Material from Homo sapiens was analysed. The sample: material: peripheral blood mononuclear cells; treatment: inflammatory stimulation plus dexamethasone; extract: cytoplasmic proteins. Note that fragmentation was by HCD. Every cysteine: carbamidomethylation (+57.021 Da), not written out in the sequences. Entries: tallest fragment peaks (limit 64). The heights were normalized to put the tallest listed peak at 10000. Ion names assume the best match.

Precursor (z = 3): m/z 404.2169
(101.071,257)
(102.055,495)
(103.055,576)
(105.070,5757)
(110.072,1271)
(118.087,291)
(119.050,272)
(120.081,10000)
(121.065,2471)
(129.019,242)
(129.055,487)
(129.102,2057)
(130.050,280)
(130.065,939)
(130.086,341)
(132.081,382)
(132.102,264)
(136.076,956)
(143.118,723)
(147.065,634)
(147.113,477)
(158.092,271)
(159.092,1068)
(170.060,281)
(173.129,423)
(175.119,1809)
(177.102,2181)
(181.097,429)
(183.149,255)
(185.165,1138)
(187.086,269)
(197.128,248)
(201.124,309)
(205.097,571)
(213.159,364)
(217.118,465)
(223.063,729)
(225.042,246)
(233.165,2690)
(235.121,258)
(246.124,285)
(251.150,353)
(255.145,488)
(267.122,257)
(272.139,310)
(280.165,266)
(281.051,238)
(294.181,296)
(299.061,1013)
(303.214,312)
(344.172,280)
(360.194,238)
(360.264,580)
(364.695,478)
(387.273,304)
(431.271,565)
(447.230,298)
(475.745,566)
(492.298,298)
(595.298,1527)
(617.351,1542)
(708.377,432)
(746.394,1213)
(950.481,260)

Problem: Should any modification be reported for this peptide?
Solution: No, there is none to report.

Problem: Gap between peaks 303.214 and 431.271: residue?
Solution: That is a gap of 128.057, so it matches glutamine (Q) (residue mass 128.059).

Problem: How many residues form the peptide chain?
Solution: Peptide length = 9 residues.

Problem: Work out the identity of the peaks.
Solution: [(175.119, "y1+ +R"), (303.214, "y2+ +K"), (431.271, "y3+ +Q"), (617.351, "y4+ +W"), (746.394, "y5+ +E"), (447.230, "y6++ +F"), (950.481, "y7+ +G"), (475.745, "y7++"), (158.092, "y1-NH3+"), (364.695, "y5-H2O++"), (233.165, "a2+"), (101.071, "imm Q"), (102.055, "imm E"), (120.081, "imm F"), (159.092, "imm W")]

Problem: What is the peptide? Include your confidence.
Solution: FLGFEWQKR
Chance of being right: 0.99

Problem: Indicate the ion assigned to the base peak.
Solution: The m/z 120.081 peak is imm F, meaning the immonium ion of phenylalanine.

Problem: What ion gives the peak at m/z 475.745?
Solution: The identity of the m/z 475.745 peak is y7++: the last 7 residues (GFEWQKR), charge 2+.

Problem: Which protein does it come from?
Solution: Src kinase-associated phosphoprotein 2 (SKAP2, O75563), residues 132 to 140.

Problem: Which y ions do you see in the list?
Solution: y1, y2, y3, y4, y5, y6 and y7.